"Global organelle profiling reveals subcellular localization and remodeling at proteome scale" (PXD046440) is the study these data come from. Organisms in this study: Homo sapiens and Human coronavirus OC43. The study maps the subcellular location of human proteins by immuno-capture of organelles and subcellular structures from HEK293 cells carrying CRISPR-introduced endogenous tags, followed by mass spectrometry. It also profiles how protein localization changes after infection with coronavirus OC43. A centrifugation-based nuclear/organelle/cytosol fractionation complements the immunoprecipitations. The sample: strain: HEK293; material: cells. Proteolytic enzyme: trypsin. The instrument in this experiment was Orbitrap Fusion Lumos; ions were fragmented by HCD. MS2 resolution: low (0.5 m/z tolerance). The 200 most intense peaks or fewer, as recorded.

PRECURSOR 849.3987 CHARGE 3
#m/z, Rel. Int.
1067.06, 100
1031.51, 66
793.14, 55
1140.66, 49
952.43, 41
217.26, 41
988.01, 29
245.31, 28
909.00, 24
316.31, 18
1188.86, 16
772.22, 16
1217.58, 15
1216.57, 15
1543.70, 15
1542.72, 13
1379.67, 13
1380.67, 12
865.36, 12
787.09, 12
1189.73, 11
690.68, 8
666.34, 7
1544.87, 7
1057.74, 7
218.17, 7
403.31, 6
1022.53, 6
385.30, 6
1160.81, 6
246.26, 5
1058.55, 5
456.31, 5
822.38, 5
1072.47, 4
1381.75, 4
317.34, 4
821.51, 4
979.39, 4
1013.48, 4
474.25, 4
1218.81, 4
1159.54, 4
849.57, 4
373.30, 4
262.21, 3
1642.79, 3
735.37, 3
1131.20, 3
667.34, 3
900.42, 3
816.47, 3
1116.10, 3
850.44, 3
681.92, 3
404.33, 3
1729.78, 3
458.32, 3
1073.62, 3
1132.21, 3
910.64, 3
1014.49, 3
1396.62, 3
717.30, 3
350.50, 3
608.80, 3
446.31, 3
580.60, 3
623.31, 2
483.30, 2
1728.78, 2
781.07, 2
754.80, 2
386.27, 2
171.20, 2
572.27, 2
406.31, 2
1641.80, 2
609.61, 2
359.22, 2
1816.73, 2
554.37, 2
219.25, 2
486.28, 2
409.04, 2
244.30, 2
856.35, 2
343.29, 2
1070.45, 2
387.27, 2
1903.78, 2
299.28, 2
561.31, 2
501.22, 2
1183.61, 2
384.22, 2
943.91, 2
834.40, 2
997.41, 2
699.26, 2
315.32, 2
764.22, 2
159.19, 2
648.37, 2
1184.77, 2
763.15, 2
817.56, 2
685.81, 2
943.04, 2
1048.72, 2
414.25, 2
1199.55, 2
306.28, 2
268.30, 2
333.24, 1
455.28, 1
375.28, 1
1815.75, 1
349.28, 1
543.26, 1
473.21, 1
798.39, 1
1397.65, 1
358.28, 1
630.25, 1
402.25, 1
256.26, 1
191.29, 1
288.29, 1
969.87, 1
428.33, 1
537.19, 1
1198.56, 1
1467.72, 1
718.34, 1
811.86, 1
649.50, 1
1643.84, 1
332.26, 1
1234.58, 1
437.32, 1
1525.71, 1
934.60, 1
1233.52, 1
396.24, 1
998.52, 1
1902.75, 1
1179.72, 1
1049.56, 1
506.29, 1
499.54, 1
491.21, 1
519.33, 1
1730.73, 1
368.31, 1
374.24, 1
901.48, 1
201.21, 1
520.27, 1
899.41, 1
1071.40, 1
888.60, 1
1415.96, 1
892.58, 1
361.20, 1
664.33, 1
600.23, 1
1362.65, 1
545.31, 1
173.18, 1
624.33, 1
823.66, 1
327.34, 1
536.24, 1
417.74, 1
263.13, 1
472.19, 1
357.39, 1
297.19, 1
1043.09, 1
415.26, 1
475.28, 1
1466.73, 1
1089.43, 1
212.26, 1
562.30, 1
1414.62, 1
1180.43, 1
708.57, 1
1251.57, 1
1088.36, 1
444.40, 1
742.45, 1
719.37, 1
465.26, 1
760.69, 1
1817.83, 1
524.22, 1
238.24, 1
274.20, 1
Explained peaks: 262.21 = y2; 406.31 = y4; 666.34 = y6; 822.38 = y7; 1072.47 = y9; 1159.54 = y10; 1216.57 = y11; 608.80 = y11^2; 1379.67 = y12; 690.68 = y12^2; 1542.72 = y13; 772.22 = y13^2; 1641.80 = y14; 821.51 = y14^2; 1728.78 = y15; 865.36 = y15^2; 1188.86 = y22^2; 793.14 = y22^3; 171.20 = b2; 486.28 = b5; 458.32 = a5; 787.09 = y22-H2O^3 or y22-NH3^3; 667.34 = y6 M+1; 1073.62 = y9 M+1; 1380.67 = y12 M+1; 1543.70 = y13 M+1; 1729.78 = y15 M+1
Peptide matches:
#1 GIPFASASSSVYYGSYSRPYGSDK (very strong, 99%)
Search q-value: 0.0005
Source protein: NF-kappa-B-activating protein (NKAP, Q8N5F7)
Position in protein: 89-112
Observed mass: 2545.174 Da